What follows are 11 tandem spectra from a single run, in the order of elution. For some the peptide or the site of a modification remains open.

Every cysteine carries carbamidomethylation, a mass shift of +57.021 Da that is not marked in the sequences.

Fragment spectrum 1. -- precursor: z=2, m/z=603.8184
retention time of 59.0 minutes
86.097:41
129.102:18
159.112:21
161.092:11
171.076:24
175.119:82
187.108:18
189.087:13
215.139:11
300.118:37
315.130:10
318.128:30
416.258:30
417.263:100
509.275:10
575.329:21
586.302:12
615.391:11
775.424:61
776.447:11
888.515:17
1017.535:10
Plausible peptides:
1) STEICAQLKR selected as M+1 | 99%
Calculated mass: 1204.6234 Da | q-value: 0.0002 | Protein: Glycerol kinase (glpK, Q88NX8) | Precursor neutral mass: 1205.622 Da (M+1 peak) | Order not fixed by the main ion series: S1-T2, A6-K9
Annotation:
m/z 86.097: imm(L/I)
m/z 161.092: a2
m/z 171.076: b2-18
m/z 175.119: y1
m/z 189.087: b2
m/z 300.118: b3-18
m/z 318.128: b3
m/z 509.275: y8^2
m/z 615.391: y5
m/z 775.424: y6
m/z 888.515: y7
m/z 1017.535: y8

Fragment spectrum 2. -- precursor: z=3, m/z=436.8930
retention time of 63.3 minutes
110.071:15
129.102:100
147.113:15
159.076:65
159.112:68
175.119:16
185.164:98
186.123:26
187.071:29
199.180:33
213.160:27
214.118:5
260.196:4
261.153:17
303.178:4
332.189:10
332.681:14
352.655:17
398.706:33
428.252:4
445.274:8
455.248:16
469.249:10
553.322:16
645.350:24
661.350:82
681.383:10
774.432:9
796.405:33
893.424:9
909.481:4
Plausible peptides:
1) DANVIN(deam)QHIQR | 95%
2) DANVINQ(deam)HIQR | 5%
Same sequence; the site is what is uncertain.
Calculated mass: 1307.6582 Da | Mass error: -0.8 ppm | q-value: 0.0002 | Protein: Large ribosomal subunit protein uL15 (rplO, Q88QL6) | Precursor neutral mass: 1307.657 Da | Order not fixed by the main ion series: D1-A2, N3-V4, H8-I9
Annotation (top candidate):
m/z 110.071: imm(H)
m/z 159.076: a2
m/z 175.119: y1
m/z 187.071: b2
m/z 303.178: y2
m/z 332.681: y5-17^2
m/z 398.706: y6^2
m/z 455.248: y7^2
m/z 553.322: y4
m/z 681.383: y5
m/z 796.405: y6
m/z 909.481: y7

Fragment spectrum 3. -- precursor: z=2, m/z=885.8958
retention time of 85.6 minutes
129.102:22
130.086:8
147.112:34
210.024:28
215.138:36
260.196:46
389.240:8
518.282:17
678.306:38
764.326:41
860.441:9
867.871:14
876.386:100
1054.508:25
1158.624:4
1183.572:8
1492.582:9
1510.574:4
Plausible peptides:
1) ELGDGDEGHNEVEELK selected as M+1 | 99%
Calculated mass: 1768.7752 Da | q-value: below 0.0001 | Protein: Lon protease (lon-II, Q88KI8) | Precursor neutral mass: 1769.777 Da (M+1 peak) | Order not fixed by the main ion series: E1-L2, G3-D4, G5-D6, G8-H9, N10-V12
Annotation:
m/z 129.102: y1-18
m/z 130.086: y1-17
m/z 147.112: y1
m/z 215.138: a2
m/z 260.196: y2
m/z 389.240: y3
m/z 518.282: y4
m/z 678.306: y12^2
m/z 764.326: y14^2
m/z 860.441: y7
m/z 876.386: precursor-18^2
m/z 1054.508: y9
m/z 1183.572: y10
m/z 1492.582: b14-18
m/z 1510.574: b14

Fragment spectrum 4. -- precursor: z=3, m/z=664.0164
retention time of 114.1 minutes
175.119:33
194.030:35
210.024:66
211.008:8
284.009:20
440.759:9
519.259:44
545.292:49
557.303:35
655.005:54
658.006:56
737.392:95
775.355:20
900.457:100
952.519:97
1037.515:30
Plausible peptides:
1) RLDATPLGQHYYQSALR selected as M+1 | 90%
Calculated mass: 1988.0228 Da | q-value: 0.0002 | Protein: Transcriptional regulator, LysR family (PP_3811, Q88GB3) | Precursor neutral mass: 1989.027 Da (M+1 peak) | Order not fixed by the main ion series: R1-T5, P6-Q9, Y12-L16
Annotation:
m/z 175.119: y1
m/z 519.259: y8^2
m/z 545.292: b10^2
m/z 557.303: b5
m/z 658.006: precursor-17^3
m/z 737.392: y6
m/z 900.457: y7
m/z 952.519: b9
m/z 1037.515: y8

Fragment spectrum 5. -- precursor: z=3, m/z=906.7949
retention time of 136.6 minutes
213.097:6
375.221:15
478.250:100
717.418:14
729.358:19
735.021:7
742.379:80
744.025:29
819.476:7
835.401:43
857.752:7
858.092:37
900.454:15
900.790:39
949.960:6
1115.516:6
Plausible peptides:
1) RRGEDIIDLSMGNPDGATPPHIVEK selected as M+1 | 90%
Calculated mass: 2716.3603 Da | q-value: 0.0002 | Protein: Aminotransferase (alaC, Q88PN2) | Precursor neutral mass: 2717.363 Da (M+1 peak) | Order not fixed by the main ion series: R1-D8, L9-N13, P14-D15, G16-T18, P19-H21, V23-K25
Annotation:
m/z 375.221: y3
m/z 478.250: b8^2
m/z 729.358: b13^2
m/z 819.476: y7
m/z 835.401: b15^2
m/z 900.454: precursor-18^3
m/z 900.790: precursor-17^3
m/z 949.960: b18^2
m/z 1115.516: b21^2

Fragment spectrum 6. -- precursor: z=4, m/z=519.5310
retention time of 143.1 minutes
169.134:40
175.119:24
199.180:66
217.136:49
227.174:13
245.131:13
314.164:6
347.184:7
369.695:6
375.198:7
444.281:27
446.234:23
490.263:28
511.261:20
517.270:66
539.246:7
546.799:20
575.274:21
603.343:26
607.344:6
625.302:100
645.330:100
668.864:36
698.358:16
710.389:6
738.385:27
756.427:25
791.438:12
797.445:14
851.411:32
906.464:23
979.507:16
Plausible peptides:
1) GARPENLMLLKEDYPSLK selected as M+1 | 99%
Calculated mass: 2073.0929 Da | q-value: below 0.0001 | Protein: ATP-dependent DNA helicase Rep (rep, Q88CB7) | Precursor neutral mass: 2074.095 Da (M+1 peak) | Order not fixed by the main ion series: G1-E5, E12-D13, P15-K18
Annotation:
m/z 369.695: b7^2
m/z 444.281: y4
m/z 490.263: y8^2
m/z 511.261: b5
m/z 546.799: y9^2
m/z 603.343: y10^2
m/z 607.344: y5
m/z 625.302: b6
m/z 668.864: y11^2
m/z 710.389: a7
m/z 738.385: b7
m/z 851.411: y7
m/z 979.507: y8

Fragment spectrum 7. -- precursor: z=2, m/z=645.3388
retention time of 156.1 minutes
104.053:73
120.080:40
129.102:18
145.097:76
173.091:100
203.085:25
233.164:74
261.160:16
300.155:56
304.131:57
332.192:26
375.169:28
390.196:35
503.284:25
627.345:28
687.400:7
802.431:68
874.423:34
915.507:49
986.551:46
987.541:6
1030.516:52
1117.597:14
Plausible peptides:
1) TAMAIDAIINQ(deam)K | 55%
2) TAMAIDAIIN(deam)QK | 40%
Same sequence; the site is what is uncertain.
Protein: ATP synthase subunit alpha (atpA, Q88BX2) | Precursor neutral mass: 1288.663 Da
Annotation (top candidate):
m/z 104.053: imm(M)
m/z 129.102: y1-18
m/z 145.097: a2
m/z 173.091: b2
m/z 203.085: int(AM)
m/z 300.155: int(AID)
m/z 304.131: b3
m/z 375.169: b4
m/z 390.196: y3
m/z 503.284: y4
m/z 687.400: y6
m/z 802.431: y7
m/z 915.507: y8
m/z 986.551: y9
m/z 1117.597: y10

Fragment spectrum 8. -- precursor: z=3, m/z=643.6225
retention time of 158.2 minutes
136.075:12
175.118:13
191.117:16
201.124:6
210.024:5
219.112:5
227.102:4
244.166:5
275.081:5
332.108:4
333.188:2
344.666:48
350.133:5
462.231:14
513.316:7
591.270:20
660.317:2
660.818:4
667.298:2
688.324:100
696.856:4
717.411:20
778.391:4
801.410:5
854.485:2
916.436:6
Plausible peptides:
1) AFSDFVESEDLPEESAR selected as M+1 | 99%
Calculated mass: 1926.8483 Da | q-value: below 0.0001 | Protein: Nucleoid-associated protein PP_0973 (PP_0973, Q88P80) | Precursor neutral mass: 1927.846 Da (M+1 peak) | Order not fixed by the main ion series: A1-F2, S3-E9, S15-A16
Annotation:
m/z 175.118: y1
m/z 191.117: a2
m/z 219.112: b2
m/z 227.102: int(PE)
m/z 332.108: int(SED)
m/z 333.188: y3
m/z 344.666: y6^2
m/z 350.133: int(FSD)
m/z 462.231: y4
m/z 591.270: y5
m/z 688.324: y6
m/z 801.410: y7
m/z 916.436: y8

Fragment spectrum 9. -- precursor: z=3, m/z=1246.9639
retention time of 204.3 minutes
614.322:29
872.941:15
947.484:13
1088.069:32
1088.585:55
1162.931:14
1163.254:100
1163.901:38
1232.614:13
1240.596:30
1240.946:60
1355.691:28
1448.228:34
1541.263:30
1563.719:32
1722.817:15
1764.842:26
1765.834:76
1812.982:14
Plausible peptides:
1) LQDATEWGKWYGQPHGAPELLKDAVYGLPEVNR selected as M+1 | 45%
2) LQDATEWGKWYGQ(deam)PHGAPELLKDAVYGLPEVNR | 15%
3) something else | 40%
The extra dalton could be deamidation or an isotope peak.
Precursor neutral mass: 3737.870 Da (M+1 peak)
Annotation (top candidate):
m/z 614.322: y5
m/z 947.484: y8
m/z 1088.069: y20^2
m/z 1232.614: y11
m/z 1240.596: precursor-18^3
m/z 1240.946: precursor-17^3
m/z 1563.719: b13
m/z 1812.982: y16

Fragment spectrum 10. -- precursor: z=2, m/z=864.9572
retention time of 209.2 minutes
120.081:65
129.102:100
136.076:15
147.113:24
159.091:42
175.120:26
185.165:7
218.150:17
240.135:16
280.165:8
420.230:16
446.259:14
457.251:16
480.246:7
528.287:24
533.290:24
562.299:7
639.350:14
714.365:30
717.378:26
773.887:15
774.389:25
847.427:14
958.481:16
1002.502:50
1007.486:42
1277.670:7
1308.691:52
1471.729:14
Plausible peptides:
1) KQYPDSLFAVVFDAK selected as M+1 | 90%
Calculated mass: 1726.8930 Da | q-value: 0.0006 | Protein: DNA polymerase I (polA, Q88RK6) | Precursor neutral mass: 1727.900 Da (M+1 peak) | Order not fixed by the main ion series: K1-Q2, P4-V11, F12-D13
Annotation:
m/z 120.081: imm(F)
m/z 129.102: y1-18
m/z 136.076: imm(Y)
m/z 147.113: y1
m/z 218.150: y2
m/z 240.135: b2-17
m/z 420.230: b3
m/z 480.246: y4
m/z 1308.691: y12
m/z 1471.729: y13

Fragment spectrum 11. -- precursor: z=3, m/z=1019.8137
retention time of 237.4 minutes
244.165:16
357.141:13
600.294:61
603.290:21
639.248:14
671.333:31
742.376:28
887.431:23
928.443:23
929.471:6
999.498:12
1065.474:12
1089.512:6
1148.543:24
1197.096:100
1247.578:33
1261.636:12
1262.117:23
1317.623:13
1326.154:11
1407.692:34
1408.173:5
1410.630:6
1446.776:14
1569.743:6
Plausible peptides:
1) DHRDDPWLIGYFADNELAWAAPGSDPK selected as M+1 | 75%
2) DHRDDPWLIGYFADN(deam)ELAWAAPGSDPK | 15%
The extra dalton could be deamidation or an isotope peak.
Protein: Hydrolase (PP_1126, Q88NS8) | Precursor neutral mass: 3056.419 Da (M+1 peak)
Annotation (top candidate):
m/z 244.165: y2
m/z 357.141: int(PGSD)
m/z 600.294: y6
m/z 603.290: b10^2
m/z 639.248: b5
m/z 671.333: y7
m/z 742.376: y8
m/z 928.443: y9
m/z 999.498: y10
m/z 1148.543: b9

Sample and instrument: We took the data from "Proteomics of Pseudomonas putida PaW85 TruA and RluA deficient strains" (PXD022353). Taxonomy: Pseudomonas putida KT2440. Conditions of this sample: strain: PaW85 (KT2440 isogenic); material: whole cells; genotype: rluA deletion; medium: M9 glucose + casamino acids; time: mid-log phase. Proteolysis was carried out with trypsin. Data were collected on LTQ Orbitrap XL.